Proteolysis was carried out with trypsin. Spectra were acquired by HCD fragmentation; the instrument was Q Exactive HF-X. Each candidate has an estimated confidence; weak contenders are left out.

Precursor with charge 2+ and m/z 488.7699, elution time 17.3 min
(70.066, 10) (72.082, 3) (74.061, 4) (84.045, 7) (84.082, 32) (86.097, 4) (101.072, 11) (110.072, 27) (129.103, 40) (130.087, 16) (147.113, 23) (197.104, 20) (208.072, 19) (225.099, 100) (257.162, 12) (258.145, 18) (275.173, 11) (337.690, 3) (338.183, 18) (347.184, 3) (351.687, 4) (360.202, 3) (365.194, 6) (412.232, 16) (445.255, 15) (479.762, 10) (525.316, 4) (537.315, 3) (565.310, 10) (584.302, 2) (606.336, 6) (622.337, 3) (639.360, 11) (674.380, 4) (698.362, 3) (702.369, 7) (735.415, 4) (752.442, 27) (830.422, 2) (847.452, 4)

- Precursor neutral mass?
  First m/z − 1.00728, then × 2: 975.525 Da.

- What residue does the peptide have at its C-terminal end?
  That is lysine (K).

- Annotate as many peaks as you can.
  147.113 [y1], 275.173 [y2], 412.232 [y3], 639.360 [y5], 752.442 [y6], 445.255 [y7²⁺], 225.099 [b2], 338.183 [b3], 565.310 [b5], 702.369 [b6], 351.687 [b6²⁺], 830.422 [b7], 129.103 [y1-H2O], 130.087 [y1-NH3], 257.162 [y2-H2O], 258.145 [y2-NH3], 622.337 [y5-NH3], 735.415 [y6-NH3], 197.104 [a2], 537.315 [a5], 479.762 [p-H2O²⁺], 365.194 [internal INH], 84.045 [immonium Q-NH3], 84.082 [immonium K-NH3], 86.097 [immonium L/I], 101.072 [immonium Q], 110.072 [immonium H]

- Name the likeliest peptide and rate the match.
  SHLINHQK - fairly high; alternatively SHLNIHQK - very low
These differ by one swap of neighbours.

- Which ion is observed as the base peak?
  m/z 225.099 is b2: the first 2 residues (SH), charge 1+.